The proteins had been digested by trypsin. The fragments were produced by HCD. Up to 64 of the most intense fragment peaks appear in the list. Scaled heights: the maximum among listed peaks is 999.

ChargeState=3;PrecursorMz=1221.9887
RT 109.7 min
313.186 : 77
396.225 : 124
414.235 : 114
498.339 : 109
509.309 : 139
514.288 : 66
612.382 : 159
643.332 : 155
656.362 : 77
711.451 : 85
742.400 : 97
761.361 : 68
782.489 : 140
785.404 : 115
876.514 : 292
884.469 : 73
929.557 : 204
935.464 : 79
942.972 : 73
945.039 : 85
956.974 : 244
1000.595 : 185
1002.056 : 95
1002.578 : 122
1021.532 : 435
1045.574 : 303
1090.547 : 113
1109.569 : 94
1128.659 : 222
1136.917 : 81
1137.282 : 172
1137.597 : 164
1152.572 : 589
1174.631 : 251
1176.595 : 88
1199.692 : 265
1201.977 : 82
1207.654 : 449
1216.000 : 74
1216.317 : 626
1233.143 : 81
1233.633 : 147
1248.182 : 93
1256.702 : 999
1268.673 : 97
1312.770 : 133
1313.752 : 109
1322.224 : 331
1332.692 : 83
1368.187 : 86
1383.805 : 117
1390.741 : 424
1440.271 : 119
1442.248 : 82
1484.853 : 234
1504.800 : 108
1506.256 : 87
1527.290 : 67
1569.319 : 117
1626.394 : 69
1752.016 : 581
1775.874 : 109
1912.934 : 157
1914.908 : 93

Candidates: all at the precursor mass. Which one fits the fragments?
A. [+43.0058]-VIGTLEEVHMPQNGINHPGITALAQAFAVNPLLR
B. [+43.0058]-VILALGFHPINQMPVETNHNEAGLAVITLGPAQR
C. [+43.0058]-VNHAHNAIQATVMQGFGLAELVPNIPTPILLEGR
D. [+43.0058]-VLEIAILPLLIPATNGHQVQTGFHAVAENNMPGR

The answer is A.

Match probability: 99%
Fragment annotation:
| m/z | ion |
|---|---|
| 313.186 | b3 |
| 396.225 | b4-H2O |
| 414.235 | b4 |
| 498.339 | y4 |
| 509.309 | b5-H2O |
| 612.382 | y5 |
| 656.362 | b6 |
| 711.451 | y6 |
| 782.489 | y7 |
| 785.404 | b7 |
| 876.514 | y17++ |
| 884.469 | b8 |
| 929.557 | y8 |
| 945.039 | y18++ |
| 956.974 | b17++ |
| 1000.595 | y9 |
| 1002.056 | y19++ |
| 1021.532 | b9 |
| 1090.547 | b20++ |
| 1128.659 | y10 |
| 1152.572 | b10 |
| 1174.631 | y33+++ |
| 1176.595 | b22++ |
| 1199.692 | y11 |
| 1216.317 | precursor-NH3+++ |
| 1233.143 | b23++ |
| 1248.182 | y24-NH3++ |
| 1256.702 | y24++ |
| 1312.770 | y12 |
| 1322.224 | y25++ |
| 1332.692 | b25++ |
| 1368.187 | b26++ |
| 1383.805 | y13 |
| 1390.741 | y26++ |
| 1440.271 | y27++ |
| 1484.853 | y14 |
| 1504.800 | y28++ |
| 1569.319 | y29++ |
| 1752.016 | y17 |
| 1775.874 | b16 |
| 1912.934 | b17 |